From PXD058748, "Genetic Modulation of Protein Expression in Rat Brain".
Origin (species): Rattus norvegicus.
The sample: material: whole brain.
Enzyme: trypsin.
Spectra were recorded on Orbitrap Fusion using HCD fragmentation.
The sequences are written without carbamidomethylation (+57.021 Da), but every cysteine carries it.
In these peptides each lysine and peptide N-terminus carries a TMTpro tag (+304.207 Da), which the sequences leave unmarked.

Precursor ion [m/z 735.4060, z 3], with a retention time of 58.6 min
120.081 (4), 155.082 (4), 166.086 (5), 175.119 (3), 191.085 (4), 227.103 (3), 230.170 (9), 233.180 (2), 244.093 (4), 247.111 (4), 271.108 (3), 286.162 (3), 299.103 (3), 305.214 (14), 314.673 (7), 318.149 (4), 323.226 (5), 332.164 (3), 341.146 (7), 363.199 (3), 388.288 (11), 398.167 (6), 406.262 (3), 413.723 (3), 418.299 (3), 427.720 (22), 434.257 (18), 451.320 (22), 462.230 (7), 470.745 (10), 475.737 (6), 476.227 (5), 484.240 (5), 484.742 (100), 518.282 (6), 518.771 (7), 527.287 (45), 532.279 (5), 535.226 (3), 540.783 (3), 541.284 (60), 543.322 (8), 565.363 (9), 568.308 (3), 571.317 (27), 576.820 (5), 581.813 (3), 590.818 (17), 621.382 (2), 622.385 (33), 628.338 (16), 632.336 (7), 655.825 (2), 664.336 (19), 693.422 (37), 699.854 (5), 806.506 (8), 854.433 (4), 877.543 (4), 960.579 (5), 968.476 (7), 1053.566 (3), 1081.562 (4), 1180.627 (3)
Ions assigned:
451.320	y1 +K
565.363	y2 +N
622.385	y3 +G
693.422	y4 +A
806.506	y5 +I
877.543	y6 +A
434.257	b1 +E
571.317	b2 +H
286.162	b2^2
628.338	b3 +G
314.673	b3^2
363.199	b4^2 +P
854.433	b5 +E
427.720	b5^2
968.476	b6 +N
484.742	b6^2
1081.562	b7 +I
541.284	b7^2
1180.627	b8 +V
590.818	b8^2
664.336	b9^2 +M[Oxidation]
699.854	b10^2 +A
960.579	y7-CH4SO
475.737	b6-H2O^2
476.227	b6-NH3^2
532.279	b7-H2O^2
581.813	b8-H2O^2
655.825	b9-NH3^2
406.262	a1
543.322	a2
1053.566	a7
155.082	internal-GP
227.103	internal-PE
244.093	internal-EN
247.111	internal-VM[Oxidation]
318.149	internal-VM[Oxidation]A
332.164	internal-M[Oxidation]AI
341.146	internal-PEN
398.167	internal-GPEN
305.214	cleaved tag
ID: EHGPENIVM[Oxidation]AIAGNK
Confidence: 99%
Alternatives: n/a
Mods: oxidation on M9 | Molecular formula: C83[13C]14H160N22[15N]4O29S | Calculated monoisotopic mass: 2203.1916 Da | Cleavages seen: 14 of 14 | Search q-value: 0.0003 | Organism: Rattus norvegicus | Order not shown by the fragments: none